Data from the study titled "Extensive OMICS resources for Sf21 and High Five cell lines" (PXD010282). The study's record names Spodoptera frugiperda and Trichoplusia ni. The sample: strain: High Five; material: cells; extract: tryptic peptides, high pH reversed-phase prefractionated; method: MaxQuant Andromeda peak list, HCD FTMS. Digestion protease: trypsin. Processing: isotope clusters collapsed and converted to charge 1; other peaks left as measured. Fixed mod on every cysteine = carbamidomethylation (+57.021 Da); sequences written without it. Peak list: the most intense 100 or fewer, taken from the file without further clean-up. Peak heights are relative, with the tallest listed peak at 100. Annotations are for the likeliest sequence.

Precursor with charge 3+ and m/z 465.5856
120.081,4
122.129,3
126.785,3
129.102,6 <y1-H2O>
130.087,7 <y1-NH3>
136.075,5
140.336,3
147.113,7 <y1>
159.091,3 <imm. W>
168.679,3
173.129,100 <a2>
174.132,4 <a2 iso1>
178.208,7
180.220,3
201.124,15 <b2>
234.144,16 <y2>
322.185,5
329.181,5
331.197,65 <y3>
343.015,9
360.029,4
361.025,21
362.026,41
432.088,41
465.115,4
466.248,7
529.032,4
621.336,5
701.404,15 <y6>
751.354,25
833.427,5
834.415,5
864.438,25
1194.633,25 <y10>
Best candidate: SLLDQHWAIPSK
Probability correct: 90%
Competing matches: none in contention
Modifications: none
Elemental formula: C64H99N17O18
Monoisotopic mass: 1393.7354 Da
Matched intensity: 53%
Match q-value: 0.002
Precursor neutral mass: 1393.735 Da